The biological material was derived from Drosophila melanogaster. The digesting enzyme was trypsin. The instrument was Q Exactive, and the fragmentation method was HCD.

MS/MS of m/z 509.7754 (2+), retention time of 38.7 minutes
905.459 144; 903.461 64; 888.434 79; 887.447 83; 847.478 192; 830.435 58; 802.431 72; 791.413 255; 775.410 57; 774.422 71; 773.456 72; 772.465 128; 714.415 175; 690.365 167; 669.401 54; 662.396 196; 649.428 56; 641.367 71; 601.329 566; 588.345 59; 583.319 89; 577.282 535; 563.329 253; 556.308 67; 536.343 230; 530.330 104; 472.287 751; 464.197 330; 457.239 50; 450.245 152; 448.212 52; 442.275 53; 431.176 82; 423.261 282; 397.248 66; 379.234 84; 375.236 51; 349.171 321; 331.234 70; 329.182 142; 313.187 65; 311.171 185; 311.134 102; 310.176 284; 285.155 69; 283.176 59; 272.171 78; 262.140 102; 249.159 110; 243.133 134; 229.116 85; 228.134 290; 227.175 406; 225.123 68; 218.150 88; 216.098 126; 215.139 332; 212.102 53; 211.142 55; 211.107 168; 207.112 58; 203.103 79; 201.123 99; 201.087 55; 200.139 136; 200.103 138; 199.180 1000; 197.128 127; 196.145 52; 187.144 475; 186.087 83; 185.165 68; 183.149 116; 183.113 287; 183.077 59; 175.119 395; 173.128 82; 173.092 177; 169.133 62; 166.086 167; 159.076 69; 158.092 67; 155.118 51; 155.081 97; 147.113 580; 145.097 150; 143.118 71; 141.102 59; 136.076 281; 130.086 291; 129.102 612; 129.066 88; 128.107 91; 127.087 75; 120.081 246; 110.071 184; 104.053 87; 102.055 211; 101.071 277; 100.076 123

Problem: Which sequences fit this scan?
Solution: LNTILDSDK (confidence 99%)

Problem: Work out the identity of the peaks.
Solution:
m/z 129.102: y1-H2O
m/z 130.086: y1-NH3
m/z 147.113: y1
m/z 200.139: a2
m/z 211.107: b2-NH3
m/z 228.134: b2
m/z 262.140: y2
m/z 311.171: b3-H2O
m/z 329.182: b3
m/z 349.171: y3
m/z 431.176: LDSD internal
m/z 464.197: y4
m/z 577.282: y5
m/z 690.365: y6
m/z 791.413: y7
m/z 887.447: y8-H2O
m/z 888.434: y8-NH3
m/z 905.459: y8

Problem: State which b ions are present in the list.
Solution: b2 and b3.

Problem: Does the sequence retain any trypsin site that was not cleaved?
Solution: Zero.